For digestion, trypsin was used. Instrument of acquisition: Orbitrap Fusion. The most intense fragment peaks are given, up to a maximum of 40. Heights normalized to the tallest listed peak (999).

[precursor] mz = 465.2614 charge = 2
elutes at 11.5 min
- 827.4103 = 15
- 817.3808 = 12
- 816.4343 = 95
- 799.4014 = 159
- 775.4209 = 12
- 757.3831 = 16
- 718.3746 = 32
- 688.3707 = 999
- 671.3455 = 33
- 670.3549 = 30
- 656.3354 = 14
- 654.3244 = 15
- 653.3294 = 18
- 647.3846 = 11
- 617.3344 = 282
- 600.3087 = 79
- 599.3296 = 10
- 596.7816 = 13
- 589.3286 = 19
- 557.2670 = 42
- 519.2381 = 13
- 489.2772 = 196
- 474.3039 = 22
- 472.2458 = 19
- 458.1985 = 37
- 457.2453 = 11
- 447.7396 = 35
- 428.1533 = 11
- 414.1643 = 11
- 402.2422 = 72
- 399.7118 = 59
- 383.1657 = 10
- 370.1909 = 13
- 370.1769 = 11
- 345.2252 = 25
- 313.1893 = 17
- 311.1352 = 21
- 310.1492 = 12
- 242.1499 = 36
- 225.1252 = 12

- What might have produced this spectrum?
  LQAQSGVAR
Est. probability: 95%

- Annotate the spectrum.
  225.13 = b2-NH3, 242.15 = b2, 313.19 = b3, 345.23 = y3, 399.71 = y8-H2O²⁺, 402.24 = y4, 472.25 = y5-NH3, 489.28 = y5, 599.33 = y6-H2O, 600.31 = y6-NH3, 617.33 = y6, 670.35 = y7-H2O, 671.35 = y7-NH3, 688.37 = y7, 799.40 = y8-NH3, 816.43 = y8
Likely also present: GREDVISR/2 at m/z 466.25, with 458.20 = b4, 474.30 = y4, 557.27 = b5, 589.33 = y5, 718.37 = y6, 757.38 = b7